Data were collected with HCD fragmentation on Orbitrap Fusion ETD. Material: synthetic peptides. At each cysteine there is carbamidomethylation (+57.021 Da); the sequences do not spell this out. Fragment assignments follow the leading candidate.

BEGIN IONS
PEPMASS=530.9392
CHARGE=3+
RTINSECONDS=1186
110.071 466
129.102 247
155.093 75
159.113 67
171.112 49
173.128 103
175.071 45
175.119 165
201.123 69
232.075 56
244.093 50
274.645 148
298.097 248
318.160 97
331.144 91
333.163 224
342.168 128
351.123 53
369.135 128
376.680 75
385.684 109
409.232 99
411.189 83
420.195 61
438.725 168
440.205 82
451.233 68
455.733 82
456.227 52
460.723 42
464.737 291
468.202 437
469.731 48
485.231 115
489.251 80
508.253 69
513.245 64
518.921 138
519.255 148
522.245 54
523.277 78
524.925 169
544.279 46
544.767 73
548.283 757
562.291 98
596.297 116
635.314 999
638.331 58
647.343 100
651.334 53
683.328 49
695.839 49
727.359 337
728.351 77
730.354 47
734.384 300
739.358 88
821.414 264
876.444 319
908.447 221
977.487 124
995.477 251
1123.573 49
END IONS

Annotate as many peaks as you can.
175.119 is y1 +R, 409.232 is y3 +PH, 523.277 is y4 +N, 651.334 is y5 +Q, 876.444 is y7 +PQ, 438.725 is y7²⁺, 977.487 is y8 +T, 489.251 is y8²⁺, 638.331 is y11²⁺ +GLQ, 695.839 is y12²⁺ +D, 739.358 is y13²⁺ +S, 201.123 is b2 +LS, 544.279 is y9-H2O²⁺, 544.767 is y9-NH3²⁺, 730.354 is y13-H2O²⁺, 596.297 is b6-H2O, 173.128 is a2, 524.925 is parent-H2O³⁺, 110.071 is H immonium

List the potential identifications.
LSDGLQTPQQNPHR
Confidence: firm
Probably mixed in: HCAVKSSSVSPFER, charge 3, m/z 530.93; its peaks: 298.097 is b2, 369.135 is b3, 451.233 is y3, 468.202 is b4, 548.283 is y4, 635.314 is y5, 683.328 is b6, 734.384 is y6, 821.414 is y7, 908.447 is y8, 995.477 is y9, 1123.573 is y10